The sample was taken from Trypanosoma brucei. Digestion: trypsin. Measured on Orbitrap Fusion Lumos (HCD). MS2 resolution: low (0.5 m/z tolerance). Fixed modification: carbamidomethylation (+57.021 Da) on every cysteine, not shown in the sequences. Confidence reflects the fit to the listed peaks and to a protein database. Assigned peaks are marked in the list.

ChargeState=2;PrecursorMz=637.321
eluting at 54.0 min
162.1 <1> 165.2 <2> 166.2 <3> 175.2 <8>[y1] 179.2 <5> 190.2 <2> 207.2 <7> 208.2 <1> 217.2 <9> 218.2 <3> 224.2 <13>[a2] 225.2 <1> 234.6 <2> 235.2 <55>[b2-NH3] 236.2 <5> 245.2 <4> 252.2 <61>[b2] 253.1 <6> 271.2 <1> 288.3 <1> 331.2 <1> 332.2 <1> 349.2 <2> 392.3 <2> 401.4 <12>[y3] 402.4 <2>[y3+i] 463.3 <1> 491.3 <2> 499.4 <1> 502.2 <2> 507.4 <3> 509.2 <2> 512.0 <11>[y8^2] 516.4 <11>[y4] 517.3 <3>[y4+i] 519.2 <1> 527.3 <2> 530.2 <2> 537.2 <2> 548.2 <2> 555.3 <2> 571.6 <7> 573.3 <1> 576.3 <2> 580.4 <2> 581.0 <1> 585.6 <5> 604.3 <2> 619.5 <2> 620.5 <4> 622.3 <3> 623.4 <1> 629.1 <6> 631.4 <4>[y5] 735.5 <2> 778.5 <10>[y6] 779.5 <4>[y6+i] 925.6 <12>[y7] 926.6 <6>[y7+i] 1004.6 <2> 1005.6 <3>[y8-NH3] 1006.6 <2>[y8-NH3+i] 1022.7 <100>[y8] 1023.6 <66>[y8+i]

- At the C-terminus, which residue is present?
  It is arginine (R).

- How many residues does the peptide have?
  10 residues.

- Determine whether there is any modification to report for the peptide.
  No reportable modification.

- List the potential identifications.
  NHPFFDDLLR
Certainty: 99%

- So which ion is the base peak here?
  The peak at m/z 1022.7 is assigned to y8, which represents the last 8 residues (PFFDDLLR), charge 1+.

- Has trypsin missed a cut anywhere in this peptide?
  No missed cleavages.

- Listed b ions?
  b2.